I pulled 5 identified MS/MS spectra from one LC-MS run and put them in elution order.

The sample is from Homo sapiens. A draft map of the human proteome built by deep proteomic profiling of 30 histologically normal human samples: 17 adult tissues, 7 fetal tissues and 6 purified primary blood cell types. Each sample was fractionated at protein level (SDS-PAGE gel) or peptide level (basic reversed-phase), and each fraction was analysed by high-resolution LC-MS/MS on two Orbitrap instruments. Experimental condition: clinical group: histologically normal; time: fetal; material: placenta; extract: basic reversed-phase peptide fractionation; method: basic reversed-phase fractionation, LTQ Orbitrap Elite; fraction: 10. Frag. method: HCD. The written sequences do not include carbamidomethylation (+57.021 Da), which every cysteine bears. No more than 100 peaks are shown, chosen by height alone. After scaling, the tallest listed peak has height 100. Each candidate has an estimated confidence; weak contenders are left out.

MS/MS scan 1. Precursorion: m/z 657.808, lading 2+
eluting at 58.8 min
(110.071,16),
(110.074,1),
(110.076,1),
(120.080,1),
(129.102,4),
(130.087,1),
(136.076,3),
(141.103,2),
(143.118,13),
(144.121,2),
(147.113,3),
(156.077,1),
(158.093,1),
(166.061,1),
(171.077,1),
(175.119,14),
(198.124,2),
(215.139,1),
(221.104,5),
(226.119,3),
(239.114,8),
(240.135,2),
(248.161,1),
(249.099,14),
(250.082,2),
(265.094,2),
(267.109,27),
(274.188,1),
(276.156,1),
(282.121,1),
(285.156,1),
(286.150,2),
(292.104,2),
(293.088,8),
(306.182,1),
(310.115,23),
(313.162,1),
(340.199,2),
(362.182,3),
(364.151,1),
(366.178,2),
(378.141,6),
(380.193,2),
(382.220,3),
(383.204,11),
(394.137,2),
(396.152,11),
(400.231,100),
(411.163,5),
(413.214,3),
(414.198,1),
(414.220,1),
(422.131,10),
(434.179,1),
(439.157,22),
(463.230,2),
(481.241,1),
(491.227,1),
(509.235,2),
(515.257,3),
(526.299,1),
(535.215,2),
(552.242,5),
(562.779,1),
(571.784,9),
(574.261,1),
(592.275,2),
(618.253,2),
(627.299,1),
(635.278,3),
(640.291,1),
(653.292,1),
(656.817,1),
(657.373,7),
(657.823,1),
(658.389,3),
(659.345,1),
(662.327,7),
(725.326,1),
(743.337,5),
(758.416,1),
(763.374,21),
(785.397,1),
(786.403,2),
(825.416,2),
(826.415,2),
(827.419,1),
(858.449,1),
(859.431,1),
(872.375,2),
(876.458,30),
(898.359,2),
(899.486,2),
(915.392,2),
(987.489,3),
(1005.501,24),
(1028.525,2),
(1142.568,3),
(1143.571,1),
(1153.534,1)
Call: [+43.0058]-EHELTFDPQR (near certain)
Theoretical neutral mass: 1313.6000 Da
Source protein: Hypoxia up-regulated protein 1 (HYOU1, Q9Y4L1)
Measured neutral mass: 1313.601 Da
Identified fragments:
110.071  Imm-H
120.080  Imm-F
158.093  y1-NH3
175.119  y1
198.124  int(PQ-CO)
215.139  int(LT)
226.119  int(PQ)
239.114  int(HE-CO)
249.099  int(HE-H2O)
267.109  int(HE)
282.121  a2
286.150  y2-NH3
292.104  b2-H2O
310.115  b2
362.182  int(HEL-H2O)
364.151  int(TFD)
380.193  int(HEL)
382.220  y3-H2O
383.204  y3-NH3
400.231  y3
411.163  a3
439.157  b3
481.241  int(HELT)
515.257  y4
552.242  b4
562.779  y9-H2O(2+)
571.784  y9(2+)
635.278  b5-H2O
653.292  b5
662.327  y5
763.374  y6
858.449  y7-H2O
859.431  y7-NH3
876.458  y7
915.392  b7
987.489  y8-H2O
1005.501  y8
1142.568  y9
1143.571  y9 13C

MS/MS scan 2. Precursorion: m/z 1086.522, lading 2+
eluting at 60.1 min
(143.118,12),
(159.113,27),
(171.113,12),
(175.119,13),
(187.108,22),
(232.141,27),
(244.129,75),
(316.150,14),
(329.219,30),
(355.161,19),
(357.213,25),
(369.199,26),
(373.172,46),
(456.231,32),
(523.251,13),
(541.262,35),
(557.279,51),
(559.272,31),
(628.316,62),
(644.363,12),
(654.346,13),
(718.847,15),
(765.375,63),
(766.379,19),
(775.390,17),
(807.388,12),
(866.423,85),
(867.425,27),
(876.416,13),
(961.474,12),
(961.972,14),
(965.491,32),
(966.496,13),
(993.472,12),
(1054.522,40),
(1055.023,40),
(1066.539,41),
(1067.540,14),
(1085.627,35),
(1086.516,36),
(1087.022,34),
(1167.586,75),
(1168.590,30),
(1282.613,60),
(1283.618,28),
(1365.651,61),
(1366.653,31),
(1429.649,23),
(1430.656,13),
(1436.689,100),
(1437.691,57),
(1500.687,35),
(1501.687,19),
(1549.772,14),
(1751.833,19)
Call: SVGLSDIAM[+15.9949]DTTVTHATSHGR (near certain)
Theoretical neutral mass: 2171.0277 Da
Source protein: Basement membrane-specific heparan sulfate proteoglycan core protein (HSPG2, P98160)
Measured neutral mass: 2171.029 Da
Identified fragments:
143.118  int(GL-CO)
159.113  a2
171.113  int(GL)
175.119  y1
187.108  b2
232.141  y2
244.129  b3
316.150  int(LSD)
329.219  a4
357.213  b4
369.199  y3
373.172  int(GLSD)
456.231  y4
541.262  b6-H2O
557.279  y5
559.272  b6
628.316  y6
654.346  b7-H2O
765.375  y7
766.379  y7 13C
775.390  y15-CH4SO(2+)
807.388  y15(2+)
866.423  y8
867.425  y8 13C
961.474  y19-CH4SO(2+)
961.972  y19-CH4SO(2+) 13C
965.491  y9
966.496  y9 13C
993.472  y19(2+)
1054.522  p-CH4SO(2+)
1055.023  p-CH4SO(2+) 13C
1066.539  y10
1067.540  y10 13C
1086.516  p(2+)
1087.022  p(2+) 13C
1167.586  y11
1168.590  y11 13C
1282.613  y12
1283.618  y12 13C
1365.651  y13-CH4SO
1366.653  y13-CH4SO 13C
1429.649  y13
1430.656  y13 13C
1436.689  y14-CH4SO
1437.691  y14-CH4SO 13C
1500.687  y14
1501.687  y14 13C
1549.772  y15-CH4SO
1751.833  y17-CH4SO

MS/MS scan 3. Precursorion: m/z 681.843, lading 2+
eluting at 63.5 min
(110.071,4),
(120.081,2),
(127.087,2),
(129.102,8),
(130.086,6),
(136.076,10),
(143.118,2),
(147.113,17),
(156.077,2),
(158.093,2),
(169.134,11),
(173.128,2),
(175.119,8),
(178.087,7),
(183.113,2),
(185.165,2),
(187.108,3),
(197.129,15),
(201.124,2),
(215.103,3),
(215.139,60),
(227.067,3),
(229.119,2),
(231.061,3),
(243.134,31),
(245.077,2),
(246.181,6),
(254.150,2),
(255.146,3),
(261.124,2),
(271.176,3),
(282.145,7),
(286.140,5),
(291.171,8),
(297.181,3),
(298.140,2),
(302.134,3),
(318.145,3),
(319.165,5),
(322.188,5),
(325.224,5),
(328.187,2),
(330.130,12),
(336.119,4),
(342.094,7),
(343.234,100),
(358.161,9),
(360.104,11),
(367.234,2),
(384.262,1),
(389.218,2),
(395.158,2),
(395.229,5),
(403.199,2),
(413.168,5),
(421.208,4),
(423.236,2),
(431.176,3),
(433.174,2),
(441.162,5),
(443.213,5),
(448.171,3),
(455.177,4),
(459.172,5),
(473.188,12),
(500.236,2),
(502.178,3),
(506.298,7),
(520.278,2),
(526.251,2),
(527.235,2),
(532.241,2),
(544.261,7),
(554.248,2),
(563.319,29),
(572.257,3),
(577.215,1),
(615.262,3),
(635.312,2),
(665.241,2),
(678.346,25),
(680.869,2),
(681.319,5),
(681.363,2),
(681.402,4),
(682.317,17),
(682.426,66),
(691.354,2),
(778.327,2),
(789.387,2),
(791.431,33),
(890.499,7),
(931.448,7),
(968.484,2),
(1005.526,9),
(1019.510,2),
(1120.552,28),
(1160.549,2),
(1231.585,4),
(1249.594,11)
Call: LEDDVIDGYPVK (near certain)
Theoretical neutral mass: 1361.6715 Da
Source protein: Aromatase (CYP19A1, P11511)
Measured neutral mass: 1361.671 Da
Identified fragments:
129.102  y1-H2O
130.086  y1-NH3
136.076  Imm-Y
147.113  y1
169.134  int(PV-CO)
187.108  int(DV-CO)
197.129  int(PV)
201.124  int(ID-CO)
215.103  int(DV)
215.139  a2
227.067  int(ED-H2O)
229.119  int(ID)
231.061  int(DD)
243.134  b2
245.077  int(ED)
246.181  y2
261.124  int(YP)
286.140  int(IDG)
318.145  int(GYP)
325.224  y3-H2O
328.187  int(DVI)
330.130  int(DDV)
336.119  int(DGY)
342.094  int(EDD-H2O)
343.234  y3
358.161  b3
360.104  int(EDD)
433.174  int(DGYP)
443.213  int(DDVI)
455.177  b4-H2O
459.172  int(EDDV)
473.188  b4
506.298  y4
544.261  a5
554.248  b5-H2O
563.319  y5
572.257  b5
678.346  y6
791.431  y7
890.499  y8
1005.526  y9
1120.552  y10
1231.585  y11-H2O
1249.594  y11

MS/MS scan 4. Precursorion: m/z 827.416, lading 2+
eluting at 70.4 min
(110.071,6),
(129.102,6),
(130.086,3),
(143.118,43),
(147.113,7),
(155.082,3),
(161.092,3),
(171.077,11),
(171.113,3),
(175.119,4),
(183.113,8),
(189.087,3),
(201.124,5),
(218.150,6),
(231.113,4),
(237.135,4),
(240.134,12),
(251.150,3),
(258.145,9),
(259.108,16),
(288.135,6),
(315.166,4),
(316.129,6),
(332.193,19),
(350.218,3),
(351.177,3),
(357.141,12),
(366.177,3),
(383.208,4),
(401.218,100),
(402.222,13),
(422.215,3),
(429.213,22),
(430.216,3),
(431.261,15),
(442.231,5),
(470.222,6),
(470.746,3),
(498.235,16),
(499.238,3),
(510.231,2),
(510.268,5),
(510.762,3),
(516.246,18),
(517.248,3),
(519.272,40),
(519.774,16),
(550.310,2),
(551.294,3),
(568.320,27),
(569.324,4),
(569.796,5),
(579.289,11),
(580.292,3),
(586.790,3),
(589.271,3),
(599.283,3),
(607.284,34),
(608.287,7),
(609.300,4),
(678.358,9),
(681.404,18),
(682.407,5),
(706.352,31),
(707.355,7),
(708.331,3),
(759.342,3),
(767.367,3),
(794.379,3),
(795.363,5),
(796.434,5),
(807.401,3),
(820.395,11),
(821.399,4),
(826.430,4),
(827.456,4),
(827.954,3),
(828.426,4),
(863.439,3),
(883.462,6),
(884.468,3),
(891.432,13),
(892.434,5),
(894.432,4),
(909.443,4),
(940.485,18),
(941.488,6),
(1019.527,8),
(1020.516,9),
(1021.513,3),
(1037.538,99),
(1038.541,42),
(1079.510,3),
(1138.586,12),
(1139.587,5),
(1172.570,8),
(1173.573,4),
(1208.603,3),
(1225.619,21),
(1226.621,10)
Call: [-17.0265]-QFGISTPGSDLHVNAK (near certain)
Theoretical neutral mass: 1652.8158 Da
Source protein: Neuroblast differentiation-associated protein AHNAK (AHNAK, Q09666)
Measured neutral mass: 1652.817 Da
Identified fragments:
110.071  Imm-H
129.102  y1-H2O
130.086  y1-NH3
143.118  int(GI-CO)
147.113  y1
155.082  int(PG)
161.092  int(ST-CO)
171.077  int(ST-H2O)
171.113  int(GI)
189.087  int(ST)
201.124  y2-NH3
218.150  y2
231.113  a2
237.135  int(HV)
240.134  int(GIS-H2O)
251.150  int(LH)
258.145  int(GIS)
259.108  b2
288.135  a3
315.166  y3-NH3
316.129  b3
332.193  y3
350.218  int(LHV)
351.177  int(HVN)
357.141  int(PGSD)
366.177  int(DLH)
401.218  a4
402.222  a4 13C
422.215  int(HVNA)
429.213  b4
430.216  b4 13C
431.261  y4
442.231  y8(2+)
470.222  int(PGSDL)
470.746  y9(2+)
498.235  b5-H2O
499.238  b5-H2O 13C
510.268  y10-H2O(2+)
510.762  y10-NH3(2+)
516.246  b5
517.248  b5 13C
519.272  y10(2+)
519.774  y10(2+) 13C
551.294  y5-NH3
568.320  y5
569.324  y5 13C
569.796  y11(2+)
599.283  b6-H2O
607.284  int(PGSDLH)
608.287  int(PGSDLH) 13C
681.404  y6
682.407  y6 13C
796.434  y7
883.462  y8
884.468  y8 13C
940.485  y9
941.488  y9 13C
1019.527  y10-H2O
1020.516  y10-NH3
1021.513  y10-NH3 13C
1037.538  y10
1038.541  y10 13C
1138.586  y11
1139.587  y11 13C
1225.619  y12
1226.621  y12 13C

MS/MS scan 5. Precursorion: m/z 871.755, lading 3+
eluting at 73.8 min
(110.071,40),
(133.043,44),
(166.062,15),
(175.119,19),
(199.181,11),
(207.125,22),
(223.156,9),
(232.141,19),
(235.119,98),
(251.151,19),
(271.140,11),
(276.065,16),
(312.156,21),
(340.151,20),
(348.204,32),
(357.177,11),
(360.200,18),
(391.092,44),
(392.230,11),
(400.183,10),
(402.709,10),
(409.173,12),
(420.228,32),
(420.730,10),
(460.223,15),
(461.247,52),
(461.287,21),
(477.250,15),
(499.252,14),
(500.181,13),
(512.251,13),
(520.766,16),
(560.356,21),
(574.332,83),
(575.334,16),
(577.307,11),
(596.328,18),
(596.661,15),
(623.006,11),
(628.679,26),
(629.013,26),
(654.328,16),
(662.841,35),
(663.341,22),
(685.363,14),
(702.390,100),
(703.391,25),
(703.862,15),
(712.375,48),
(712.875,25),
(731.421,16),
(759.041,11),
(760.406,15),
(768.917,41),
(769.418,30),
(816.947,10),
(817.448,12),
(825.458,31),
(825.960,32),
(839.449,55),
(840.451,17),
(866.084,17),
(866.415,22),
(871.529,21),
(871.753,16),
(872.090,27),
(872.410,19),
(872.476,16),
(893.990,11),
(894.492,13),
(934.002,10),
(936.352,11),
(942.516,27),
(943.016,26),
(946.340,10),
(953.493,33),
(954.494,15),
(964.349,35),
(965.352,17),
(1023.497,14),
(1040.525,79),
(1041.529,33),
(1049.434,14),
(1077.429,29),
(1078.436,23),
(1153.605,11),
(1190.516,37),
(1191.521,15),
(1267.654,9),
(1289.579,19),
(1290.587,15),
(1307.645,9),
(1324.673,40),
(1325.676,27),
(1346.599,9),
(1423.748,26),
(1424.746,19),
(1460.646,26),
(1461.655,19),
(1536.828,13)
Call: [-17.0265]-QDICDDPHLIVGNISNHQLTQGR (near certain)
Theoretical neutral mass: 2612.2401 Da
Source protein: Calpain-6 (CAPN6, Q9Y6Q1)
Measured neutral mass: 2612.243 Da
Identified fragments:
110.071  Imm-H
133.043  Imm-C(cam)
175.119  y1
207.125  int(PH-CO)
223.156  int(HL-CO)
232.141  y2
235.119  int(PH)
251.151  int(HL)
271.140  int(VGN)
276.065  int(CD)
312.156  a3
340.151  b3
348.204  int(PHL)
360.200  y3
391.092  int(CDD)
420.228  y7(2+)
420.730  y7(2+) 13C
461.247  y4
461.287  int(PHLI)
477.250  y8(2+)
500.181  b4
512.251  y9-NH3(2+)
520.766  y9(2+)
560.356  int(PHLIV)
574.332  y5
575.334  y5 13C
577.307  y10(2+)
654.328  y12-NH3(2+)
662.841  y12(2+)
663.341  y12(2+) 13C
685.363  y6-NH3
702.390  y6
703.391  y6 13C
703.862  y13-NH3(2+)
712.375  y13(2+)
712.875  y13(2+) 13C
760.406  y14-NH3(2+)
768.917  y14(2+)
769.418  y14(2+) 13C
816.947  y15-NH3(2+)
817.448  y15-NH3(2+) 13C
825.458  y15(2+)
825.960  y15(2+) 13C
839.449  y7
840.451  y7 13C
866.084  p-NH3(3+)
866.415  p-NH3(3+) 13C
871.753  p(3+)
872.090  p(3+) 13C
893.990  y16(2+)
894.492  y16(2+) 13C
934.002  y17-NH3(2+)
936.352  a8
942.516  y17(2+)
943.016  y17(2+) 13C
946.340  b8-H2O
953.493  y8
954.494  y8 13C
964.349  b8
965.352  b8 13C
1023.497  y9-NH3
1040.525  y9
1041.529  y9 13C
1049.434  a9
1077.429  b9
1078.436  b9 13C
1153.605  y10
1190.516  b10
1191.521  b10 13C
1267.654  y11
1289.579  b11
1290.587  b11 13C
1307.645  y12-NH3
1324.673  y12
1325.676  y12 13C
1346.599  b12
1423.748  y13
1424.746  y13 13C
1460.646  b13
1461.655  b13 13C
1536.828  y14